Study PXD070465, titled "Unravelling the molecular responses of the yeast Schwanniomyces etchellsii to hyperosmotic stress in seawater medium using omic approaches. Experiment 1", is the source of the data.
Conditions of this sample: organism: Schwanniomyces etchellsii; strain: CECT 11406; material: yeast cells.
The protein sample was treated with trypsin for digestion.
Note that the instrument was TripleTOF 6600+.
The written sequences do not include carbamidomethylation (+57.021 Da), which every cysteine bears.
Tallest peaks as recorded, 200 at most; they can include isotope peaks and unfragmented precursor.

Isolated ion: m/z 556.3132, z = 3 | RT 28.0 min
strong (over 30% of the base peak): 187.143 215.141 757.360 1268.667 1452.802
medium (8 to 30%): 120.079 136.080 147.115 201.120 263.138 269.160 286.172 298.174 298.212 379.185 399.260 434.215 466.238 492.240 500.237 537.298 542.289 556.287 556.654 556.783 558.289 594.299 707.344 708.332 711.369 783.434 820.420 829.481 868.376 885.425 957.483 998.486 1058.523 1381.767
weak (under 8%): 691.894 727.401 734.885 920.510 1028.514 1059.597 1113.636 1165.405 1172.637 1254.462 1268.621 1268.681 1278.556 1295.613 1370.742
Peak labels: 707.344 y6; 820.420 y7 +L; 957.483 y8 +H; 1058.523 y9 +T; 1268.681 y11 +PI; 1381.767 y12 +L; 1452.802 y13 +A; 783.434 y14^2 +L; 215.141 b2 +TL; 286.172 b3 +A; 399.260 b4 +L; 829.481 b8-H2O; 187.143 a2; 298.212 int. LAL; 120.079 F immonium
Peptide candidates:
1. TLALPITHLSSPFNR: 99%
Modifications: none
Calculated mass: 1665.9202 Da
Matched intensity: 46%
Bonds covered: 8 of 14
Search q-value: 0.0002
Residues the ladder does not order: P5-I6, S10-R15